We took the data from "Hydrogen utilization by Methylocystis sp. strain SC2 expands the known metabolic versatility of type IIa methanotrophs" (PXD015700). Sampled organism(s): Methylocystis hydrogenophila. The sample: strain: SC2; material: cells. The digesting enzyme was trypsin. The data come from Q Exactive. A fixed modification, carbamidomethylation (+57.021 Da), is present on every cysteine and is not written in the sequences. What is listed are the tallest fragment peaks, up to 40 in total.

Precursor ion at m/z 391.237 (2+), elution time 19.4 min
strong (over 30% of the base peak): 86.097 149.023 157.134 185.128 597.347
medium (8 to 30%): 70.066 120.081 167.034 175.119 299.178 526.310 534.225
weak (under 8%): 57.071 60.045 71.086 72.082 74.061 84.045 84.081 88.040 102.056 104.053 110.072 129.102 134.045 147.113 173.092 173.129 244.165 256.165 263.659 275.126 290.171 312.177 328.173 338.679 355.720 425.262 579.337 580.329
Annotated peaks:
mz,ion
74.06,imm T
86.10,imm L/I
110.07,imm H
157.13,a2
173.09,int(AT)
175.12,y1
185.13,b2
256.17,b3
263.66,y4++
290.17,y5-H2O++
299.18,y5++
312.18,y2
355.72,y6++
425.26,y3
526.31,y4
579.34,y5-H2O
597.35,y5
What it could be:
#1 AIATLHR (confidence 0.99)
Mods: none; Formula: C34H60N12O9; Theoretical neutral mass: 780.4606 Da; Intensity explained: 69%; Cleavages seen: 6 of 6; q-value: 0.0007; Precursor neutral mass: 780.459 Da; Order not fixed by the main ion series: none